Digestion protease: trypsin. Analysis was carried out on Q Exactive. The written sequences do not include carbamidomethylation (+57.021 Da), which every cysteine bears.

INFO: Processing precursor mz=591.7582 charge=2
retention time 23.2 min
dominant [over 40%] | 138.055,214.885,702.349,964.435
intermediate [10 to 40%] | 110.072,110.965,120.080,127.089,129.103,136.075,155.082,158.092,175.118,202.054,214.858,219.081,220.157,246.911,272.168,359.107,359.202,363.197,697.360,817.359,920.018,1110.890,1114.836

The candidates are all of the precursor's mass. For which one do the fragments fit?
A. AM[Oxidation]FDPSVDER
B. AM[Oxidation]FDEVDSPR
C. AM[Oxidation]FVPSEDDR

B - AM[Oxidation]FDEVDSPR. Ion types: b and y; matched: 5 for A, 7 for B and 4 for C.

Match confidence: firm
Fragment assignments:
120.080	immonium F
155.082	b(2)-CH4SO
158.092	y(1)-NH3
175.118	y(1)
219.081	b(2)
272.168	y(2)
359.202	y(3)
702.349	y(6)
817.359	y(7)
964.435	y(8)